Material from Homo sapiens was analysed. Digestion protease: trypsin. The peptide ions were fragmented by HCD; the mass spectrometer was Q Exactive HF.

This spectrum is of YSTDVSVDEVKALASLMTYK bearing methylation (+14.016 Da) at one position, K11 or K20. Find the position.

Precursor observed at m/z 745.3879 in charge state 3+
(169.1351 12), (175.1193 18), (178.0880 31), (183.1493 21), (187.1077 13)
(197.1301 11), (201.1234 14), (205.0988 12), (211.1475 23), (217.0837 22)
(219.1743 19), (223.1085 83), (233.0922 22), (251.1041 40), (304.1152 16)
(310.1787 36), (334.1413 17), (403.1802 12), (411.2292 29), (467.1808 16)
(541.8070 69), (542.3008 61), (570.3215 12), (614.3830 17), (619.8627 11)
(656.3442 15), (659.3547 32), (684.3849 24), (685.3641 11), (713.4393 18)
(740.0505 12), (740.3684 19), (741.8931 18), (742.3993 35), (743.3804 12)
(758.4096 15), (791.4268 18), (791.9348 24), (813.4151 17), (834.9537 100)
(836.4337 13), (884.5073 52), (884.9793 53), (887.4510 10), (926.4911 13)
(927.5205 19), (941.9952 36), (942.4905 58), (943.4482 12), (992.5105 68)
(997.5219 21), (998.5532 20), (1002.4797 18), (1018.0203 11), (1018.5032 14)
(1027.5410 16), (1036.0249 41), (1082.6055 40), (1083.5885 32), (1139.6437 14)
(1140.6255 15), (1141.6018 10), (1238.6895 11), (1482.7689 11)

It is K11, and not K20, that fits y2 at 310.1787, y3 at 411.2292 and y9 at 997.5219. Answer: K11 (YSTDVSVDEVK[Methyl]ALASLMTYK).

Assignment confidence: very likely
Annotated peaks: y15^2 at 834.9537, a2 at 223.1085, y18^2 at 992.5105, y17^2 M+1 at 942.4905, y19^2 at 1036.0249, b2 at 251.1041, y17^2 at 941.9952, y2 at 310.1787, y3 at 411.2292, y14^2 M+1 at 791.9348, y12^2 at 684.3849, b2-H2O at 233.0922, y9 at 997.5219, y13^2 at 741.8931, y14^2 at 791.4268, b3-H2O at 334.1413, y7 at 813.4151, y19-NH3^2 at 1027.5410, b4 at 467.1808, int STD at 304.1152, int SL at 201.1234, y10 at 1139.6437, y8 at 926.4911, int VS at 187.1077, int STDV at 403.1802, y10^2 at 570.3215, y13 at 1482.7689, y11^2 at 619.8627